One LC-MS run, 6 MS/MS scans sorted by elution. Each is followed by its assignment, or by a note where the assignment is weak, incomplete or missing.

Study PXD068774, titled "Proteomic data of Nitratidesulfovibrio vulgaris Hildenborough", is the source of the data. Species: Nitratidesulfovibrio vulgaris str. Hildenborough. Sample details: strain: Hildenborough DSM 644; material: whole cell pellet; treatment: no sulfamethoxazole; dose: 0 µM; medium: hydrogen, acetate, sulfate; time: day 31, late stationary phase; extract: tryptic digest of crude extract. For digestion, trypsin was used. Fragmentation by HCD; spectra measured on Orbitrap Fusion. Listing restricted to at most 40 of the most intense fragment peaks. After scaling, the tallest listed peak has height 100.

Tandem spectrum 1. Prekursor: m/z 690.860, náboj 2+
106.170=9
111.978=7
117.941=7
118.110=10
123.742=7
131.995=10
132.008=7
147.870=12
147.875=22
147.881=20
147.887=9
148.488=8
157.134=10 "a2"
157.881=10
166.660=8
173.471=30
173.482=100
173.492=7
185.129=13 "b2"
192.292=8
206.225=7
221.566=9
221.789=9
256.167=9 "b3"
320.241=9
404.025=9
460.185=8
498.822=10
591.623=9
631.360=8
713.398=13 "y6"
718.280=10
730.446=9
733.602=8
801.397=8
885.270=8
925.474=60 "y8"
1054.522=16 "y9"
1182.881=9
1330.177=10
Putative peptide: ALAAEPDQPEALR - 0.90
Modified residues: none; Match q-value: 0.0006

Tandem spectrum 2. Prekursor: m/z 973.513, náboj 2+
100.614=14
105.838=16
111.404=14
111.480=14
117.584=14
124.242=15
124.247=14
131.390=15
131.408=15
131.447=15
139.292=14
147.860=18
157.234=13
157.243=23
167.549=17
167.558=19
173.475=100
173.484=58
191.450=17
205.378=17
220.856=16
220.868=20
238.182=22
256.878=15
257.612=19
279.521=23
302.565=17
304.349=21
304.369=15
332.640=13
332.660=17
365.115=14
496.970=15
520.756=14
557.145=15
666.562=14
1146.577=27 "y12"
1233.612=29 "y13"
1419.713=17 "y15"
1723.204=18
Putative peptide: AVSGIVSVSPEGTSSGVAVSR - 0.60

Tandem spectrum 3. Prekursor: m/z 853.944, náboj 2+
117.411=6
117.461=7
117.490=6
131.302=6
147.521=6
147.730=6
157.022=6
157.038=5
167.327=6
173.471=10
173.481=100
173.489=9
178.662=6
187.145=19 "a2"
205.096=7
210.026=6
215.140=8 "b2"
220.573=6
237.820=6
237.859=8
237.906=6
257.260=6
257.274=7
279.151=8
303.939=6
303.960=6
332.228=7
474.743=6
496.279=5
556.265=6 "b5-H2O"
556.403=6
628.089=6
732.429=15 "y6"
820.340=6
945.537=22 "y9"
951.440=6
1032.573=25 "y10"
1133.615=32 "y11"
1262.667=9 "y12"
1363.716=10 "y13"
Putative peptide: TIETETSGGVTLETIR - 0.90
Modified residues: none; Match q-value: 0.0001

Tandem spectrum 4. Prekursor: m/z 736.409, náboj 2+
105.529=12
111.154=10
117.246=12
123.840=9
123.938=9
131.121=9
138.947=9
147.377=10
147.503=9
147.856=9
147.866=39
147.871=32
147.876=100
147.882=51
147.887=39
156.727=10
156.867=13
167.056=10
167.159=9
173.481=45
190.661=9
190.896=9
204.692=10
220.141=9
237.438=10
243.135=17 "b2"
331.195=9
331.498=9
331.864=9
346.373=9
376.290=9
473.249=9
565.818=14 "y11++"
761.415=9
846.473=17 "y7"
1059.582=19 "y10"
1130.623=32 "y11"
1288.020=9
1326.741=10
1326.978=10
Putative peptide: ELVAGGVAETEIKR - 0.90
Modified residues: none; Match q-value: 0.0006

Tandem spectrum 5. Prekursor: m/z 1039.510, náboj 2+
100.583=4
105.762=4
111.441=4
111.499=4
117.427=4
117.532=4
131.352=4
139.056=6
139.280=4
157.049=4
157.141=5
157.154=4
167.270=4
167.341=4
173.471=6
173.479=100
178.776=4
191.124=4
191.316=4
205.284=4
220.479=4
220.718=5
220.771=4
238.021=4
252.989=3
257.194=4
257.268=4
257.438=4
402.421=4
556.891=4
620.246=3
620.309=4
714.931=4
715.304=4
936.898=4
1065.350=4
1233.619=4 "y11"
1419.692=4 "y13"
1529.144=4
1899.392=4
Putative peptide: VM[Oxidation]EALVADPAYAEDTTPLR - 0.60

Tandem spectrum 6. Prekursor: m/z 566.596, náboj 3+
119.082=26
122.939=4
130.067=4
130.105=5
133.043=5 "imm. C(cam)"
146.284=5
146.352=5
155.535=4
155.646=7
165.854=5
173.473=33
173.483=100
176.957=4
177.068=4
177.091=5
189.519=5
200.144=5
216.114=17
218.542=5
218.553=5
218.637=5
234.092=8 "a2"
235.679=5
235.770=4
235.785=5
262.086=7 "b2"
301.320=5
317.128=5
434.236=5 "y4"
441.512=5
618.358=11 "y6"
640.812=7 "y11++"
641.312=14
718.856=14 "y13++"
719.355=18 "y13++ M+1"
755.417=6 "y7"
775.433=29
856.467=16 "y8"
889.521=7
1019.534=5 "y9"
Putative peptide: TC[Carbamidomethyl]GVC[Carbamidomethyl]TYTHALASTR - 0.99
Modified residues: carbamidomethylation on C2 and carbamidomethylation on C5; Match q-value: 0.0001